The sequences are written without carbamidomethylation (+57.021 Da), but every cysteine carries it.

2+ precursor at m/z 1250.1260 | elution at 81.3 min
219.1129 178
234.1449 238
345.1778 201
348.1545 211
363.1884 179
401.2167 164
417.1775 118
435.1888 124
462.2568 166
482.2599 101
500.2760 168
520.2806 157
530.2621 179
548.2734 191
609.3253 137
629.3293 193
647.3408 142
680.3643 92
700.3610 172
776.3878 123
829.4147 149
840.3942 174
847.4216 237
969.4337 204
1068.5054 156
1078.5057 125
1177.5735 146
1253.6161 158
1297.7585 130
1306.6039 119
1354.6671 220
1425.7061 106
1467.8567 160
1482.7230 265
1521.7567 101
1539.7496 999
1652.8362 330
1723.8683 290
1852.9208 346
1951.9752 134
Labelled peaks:
219.1129 → b2
234.1449 → y2
345.1778 → y3-H2O
348.1545 → b3
363.1884 → y3
417.1775 → b4-H2O
435.1888 → b4
462.2568 → y4
520.2806 → a5
530.2621 → b5-H2O
548.2734 → b5
609.3253 → y5
629.3293 → b6-H2O
647.3408 → b6
680.3643 → y6
776.3878 → b7
829.4147 → b8-H2O
840.3942 → y7
847.4216 → b8
969.4337 → y8
1068.5054 → y9
1253.6161 → y11
1354.6671 → y12
1425.7061 → y13
1482.7230 → y14
1539.7496 → y15
1652.8362 → y16
1723.8683 → y17
1852.9208 → y18
1951.9752 → y19
Candidate peptides:
* FAESLVEAIGGATGKVECAFVESK | 99%
PTMs: only the fixed ones; Calculated mass: 2498.2363 Da; Matched intensity: 82%; Cleavages seen: 20 of 23; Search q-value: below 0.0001; From protein: Malate dehydrogenase (DPMN_015917, A0A9D4S426); Protein positions: 258-281

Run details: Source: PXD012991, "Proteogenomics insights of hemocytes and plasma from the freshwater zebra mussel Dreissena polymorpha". The sample was obtained from Dreissena polymorpha. Proteolysis was carried out with trypsin. Mass spectrometer used: Q Exactive.